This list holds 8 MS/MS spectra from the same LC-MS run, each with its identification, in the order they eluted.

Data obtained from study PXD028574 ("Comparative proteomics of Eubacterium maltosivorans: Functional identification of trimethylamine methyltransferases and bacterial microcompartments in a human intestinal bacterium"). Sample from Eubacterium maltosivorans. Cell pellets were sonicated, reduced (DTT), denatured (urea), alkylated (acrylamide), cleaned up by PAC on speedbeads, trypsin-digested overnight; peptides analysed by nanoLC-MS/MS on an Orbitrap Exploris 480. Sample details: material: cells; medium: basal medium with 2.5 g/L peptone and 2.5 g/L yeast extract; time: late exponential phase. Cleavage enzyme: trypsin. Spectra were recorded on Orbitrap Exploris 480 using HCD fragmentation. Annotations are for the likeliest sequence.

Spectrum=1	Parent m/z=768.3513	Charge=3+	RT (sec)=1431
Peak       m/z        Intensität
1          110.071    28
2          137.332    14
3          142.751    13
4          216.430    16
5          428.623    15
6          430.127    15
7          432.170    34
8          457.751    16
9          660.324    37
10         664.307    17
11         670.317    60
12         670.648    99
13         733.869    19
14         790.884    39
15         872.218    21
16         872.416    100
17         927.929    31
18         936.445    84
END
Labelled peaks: y12^2+ (660.324); y13^2+ +F (733.869); y14^2+ +N (790.884); y15^2+ +Y (872.416); y16^2+ +Q (936.445); y17^3+ +H (670.317); b3 +YMH (432.170); y16-NH3^2+ (927.929); imm H (110.071); y17^3+ isotope (670.648)
Assignment: YMHQYNFPGYSVGEARPMR
How sure: very likely, 90%
Could also be: none
Chemical formula: C103H147N29O28S2
Mass error: -4.0 ppm
Intensity explained: 81%
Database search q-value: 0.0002
Taxon: Eubacterium maltosivorans
Observed mass: 2302.032 Da

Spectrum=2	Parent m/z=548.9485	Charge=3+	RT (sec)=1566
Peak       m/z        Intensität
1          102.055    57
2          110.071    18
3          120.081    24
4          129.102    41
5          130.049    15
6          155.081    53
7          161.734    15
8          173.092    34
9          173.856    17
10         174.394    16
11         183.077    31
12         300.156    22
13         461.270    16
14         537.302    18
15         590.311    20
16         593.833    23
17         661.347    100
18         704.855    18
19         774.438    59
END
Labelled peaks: y4 (461.270); y5 +E (590.311); y6 +A (661.347); y7 +I (774.438); y10^2+ +DAL (537.302); y11^2+ +L (593.833); y1-H2O (129.102); b2-H2O (183.077); a1 (102.055); a2 (173.092); int. LDA (300.156)
Assignment: EAEELDALIAEEGKK
How sure: very likely, 90%
Could also be: none
Chemical formula: C70H117N17O28
Mass error: -1.0 ppm
Intensity explained: 71%
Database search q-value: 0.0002
Taxon: Eubacterium maltosivorans
Observed mass: 1643.824 Da

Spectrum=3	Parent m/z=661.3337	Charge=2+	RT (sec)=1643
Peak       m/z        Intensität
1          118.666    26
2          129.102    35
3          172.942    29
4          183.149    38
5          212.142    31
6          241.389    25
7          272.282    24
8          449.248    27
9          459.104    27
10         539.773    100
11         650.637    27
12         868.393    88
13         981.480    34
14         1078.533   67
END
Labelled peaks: y7 (868.393); y8 +L (981.480); y9 +P (1078.533); y9^2+ (539.773)
Assignment: SGVPLAQSFMER
How sure: very likely, 90%
Could also be: none
Chemical formula: C57H92N16O18S
Mass error: +2.4 ppm
Intensity explained: 50%
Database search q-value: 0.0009
Taxon: Eubacterium maltosivorans
Observed mass: 1320.653 Da

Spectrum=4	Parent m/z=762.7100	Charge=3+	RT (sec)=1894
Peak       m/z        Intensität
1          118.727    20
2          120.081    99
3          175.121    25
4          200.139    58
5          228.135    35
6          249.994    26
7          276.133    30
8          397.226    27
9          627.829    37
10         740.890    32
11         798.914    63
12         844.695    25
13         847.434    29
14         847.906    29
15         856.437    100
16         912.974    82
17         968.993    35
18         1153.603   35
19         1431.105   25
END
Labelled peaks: y1 +R (175.121); y10 (1153.603); y11^2+ +T (627.829); y14^2+ +TQL (798.914); y15^2+ +D (856.437); y16^2+ +I (912.974); y15-H2O^2+ (847.434); int. FQ (276.133); imm F (120.081)
Assignment: EGFQIDTQLTTDHLQEVVGR
How sure: very likely, 90%
Could also be: none
Chemical formula: C98H156N28O35
Mass error: -9.0 ppm
Intensity explained: 61%
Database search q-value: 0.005
Taxon: Eubacterium maltosivorans
Observed mass: 2285.108 Da

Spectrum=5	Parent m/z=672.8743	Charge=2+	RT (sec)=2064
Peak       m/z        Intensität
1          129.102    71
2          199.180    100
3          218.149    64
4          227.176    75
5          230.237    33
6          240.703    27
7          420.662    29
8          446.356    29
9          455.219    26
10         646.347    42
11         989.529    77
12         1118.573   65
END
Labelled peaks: y2 +KA (218.149); y8 (989.529); y9 +E (1118.573); b2 +LL (227.176); a2 (199.180)
Assignment: LLETEIEWIKA
How sure: very likely, 90%
Could also be: none
Chemical formula: C63H101N13O19
Mass error: +0.3 ppm
Intensity explained: 60%
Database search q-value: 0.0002
Taxon: Eubacterium maltosivorans
Observed mass: 1343.734 Da

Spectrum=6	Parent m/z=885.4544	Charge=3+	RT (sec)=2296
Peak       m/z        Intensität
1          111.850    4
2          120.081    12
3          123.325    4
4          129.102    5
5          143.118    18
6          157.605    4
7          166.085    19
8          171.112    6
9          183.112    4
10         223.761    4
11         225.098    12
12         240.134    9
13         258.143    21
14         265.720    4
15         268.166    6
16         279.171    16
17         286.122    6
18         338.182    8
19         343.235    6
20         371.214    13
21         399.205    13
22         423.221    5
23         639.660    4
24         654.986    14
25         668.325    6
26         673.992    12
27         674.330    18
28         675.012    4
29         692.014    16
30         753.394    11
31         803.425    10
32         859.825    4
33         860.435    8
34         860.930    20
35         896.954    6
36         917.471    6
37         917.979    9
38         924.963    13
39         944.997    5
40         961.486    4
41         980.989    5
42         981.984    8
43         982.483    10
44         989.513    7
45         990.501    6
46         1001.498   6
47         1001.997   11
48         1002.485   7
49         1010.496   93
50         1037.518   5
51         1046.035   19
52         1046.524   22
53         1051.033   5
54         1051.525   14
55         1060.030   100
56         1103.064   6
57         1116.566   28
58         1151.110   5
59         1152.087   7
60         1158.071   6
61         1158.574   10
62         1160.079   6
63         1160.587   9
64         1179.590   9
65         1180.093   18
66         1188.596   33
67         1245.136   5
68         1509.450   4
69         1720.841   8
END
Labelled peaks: y1 +F (166.085); y2 +L (279.171); y4 +SG (423.221); b3 +MPG (286.122); b4 +L (399.205); b7 +PKE (753.394); b16^2+ (860.435); b17^2+ +E (924.963); b18^2+ +N (981.984); b19^2+ +G (1010.496); b20^2+ +V (1060.030); b21^2+ +I (1116.566); b22^2+ +S (1160.079); b23^2+ +G (1188.596); b24^2+ +L (1245.136); y9-H2O (917.471); b19-H2O^2+ (1001.498); b19-NH3^2+ (1001.997); b20-H2O^2+ (1051.033); b20-NH3^2+ (1051.525); b23-H2O^2+ (1179.590); b23-NH3^2+ (1180.093); int. GL-CO (143.118); int. GL (171.112); int. PAA (240.134); int. KE (258.143); int. PGL (268.166); imm F (120.081); b18^2+ isotope (982.483); b22^2+ isotope (1160.587)
Assignment: MPGLPKEPAAERIDVDENGVISGLF
How sure: near certain, 99%
Could also be: none
Chemical formula: C117H188N30O38S
Mass error: -0.3 ppm
Intensity explained: 62%
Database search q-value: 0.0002
Taxon: Eubacterium maltosivorans
Observed mass: 2653.341 Da

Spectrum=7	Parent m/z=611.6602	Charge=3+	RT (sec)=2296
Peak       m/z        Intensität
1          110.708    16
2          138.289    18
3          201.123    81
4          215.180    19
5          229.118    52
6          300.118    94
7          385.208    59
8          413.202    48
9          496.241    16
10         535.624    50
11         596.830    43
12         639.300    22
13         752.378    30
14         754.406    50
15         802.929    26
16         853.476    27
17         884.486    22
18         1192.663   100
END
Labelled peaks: y6 (754.406); y7 +V (853.476); y10 +PEL (1192.663); y10^2+ (596.830); y14^2+ (802.929); y14^3+ (535.624); b2 +VE (229.118); b4 +PS (413.202); a2 (201.123); a4 (385.208); int. PSD (300.118); int. PSDIPE (639.300)
Assignment: VEPSDIPELVEEHLVK
How sure: very likely, 90%
Could also be: none
Chemical formula: C82H133N19O28
Mass error: +1.1 ppm
Intensity explained: 84%
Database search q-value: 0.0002
Taxon: Eubacterium maltosivorans
Observed mass: 1831.959 Da

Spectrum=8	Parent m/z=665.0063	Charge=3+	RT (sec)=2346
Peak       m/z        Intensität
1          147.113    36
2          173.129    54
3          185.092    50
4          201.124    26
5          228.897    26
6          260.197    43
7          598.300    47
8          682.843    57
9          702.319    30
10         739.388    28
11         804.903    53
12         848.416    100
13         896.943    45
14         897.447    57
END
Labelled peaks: y1 +K (147.113); y2 +L (260.197); y12^2+ (682.843); y13^2+ +L (739.388); y14^2+ +M (804.903); y15^2+ +S (848.416); y16^2+ +P (896.943); y16^3+ (598.300); b2 +IS (201.124); a2 (173.129); int. SP (185.092); y16^2+ isotope (897.447)
Assignment: ISPSMLSADFANLDRDLK
How sure: very likely, 90%
Could also be: none
Chemical formula: C86H141N23O29S
Mass error: -0.8 ppm
Intensity explained: 91%
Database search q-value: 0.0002
Taxon: Eubacterium maltosivorans
Observed mass: 1991.997 Da